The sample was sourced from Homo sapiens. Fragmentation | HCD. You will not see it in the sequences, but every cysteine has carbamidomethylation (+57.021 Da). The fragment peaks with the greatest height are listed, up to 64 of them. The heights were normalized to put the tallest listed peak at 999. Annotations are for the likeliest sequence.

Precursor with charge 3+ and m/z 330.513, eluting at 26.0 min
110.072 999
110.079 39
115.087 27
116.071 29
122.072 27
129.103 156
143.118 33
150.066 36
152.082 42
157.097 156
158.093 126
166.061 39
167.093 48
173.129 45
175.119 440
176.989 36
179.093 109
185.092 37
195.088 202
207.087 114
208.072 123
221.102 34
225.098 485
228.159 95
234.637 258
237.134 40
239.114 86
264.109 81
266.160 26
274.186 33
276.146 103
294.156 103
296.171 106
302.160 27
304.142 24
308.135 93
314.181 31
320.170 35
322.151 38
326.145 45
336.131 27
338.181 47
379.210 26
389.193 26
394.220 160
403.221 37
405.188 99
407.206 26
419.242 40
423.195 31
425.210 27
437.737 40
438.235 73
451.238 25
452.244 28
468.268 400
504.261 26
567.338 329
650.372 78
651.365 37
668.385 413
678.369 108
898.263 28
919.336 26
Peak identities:
175.119: y1+
274.186: y2+
468.268: y4+
234.637: y4++
567.338: y5+
668.385: y6+
403.221: y7++
185.092: b2+
322.151: b3+
423.195: b4+
158.093: y1-NH3+
314.181: y3-NH3+
451.238: y4-NH3+
650.372: y6-H2O+
394.220: y7-H2O++
437.737: y8-H2O++
304.142: b3-H2O+
405.188: b4-H2O+
504.261: b5-H2O+
157.097: a2+
294.156: a3+
167.093: int HG-CO
195.088: int HG
207.087: int SH-H2O
221.102: int HT-H2O
225.098: int SH
237.134: int VH
239.114: int HT
308.135: int SHT-H2O
320.170: int HTV-H2O
326.145: int SHT
338.181: int HTV
110.072: imm H
Possible sequences:
1) PSHTVHGVR, 0.99
Modifications: none
Formula: C42H68N16O12
Calculated mass: 988.5203 Da
Bond coverage: 6 of 8
Species: Homo sapiens
Precursor neutral mass: 988.517 Da
Residues the ladder does not order: P1-S2, H6-G7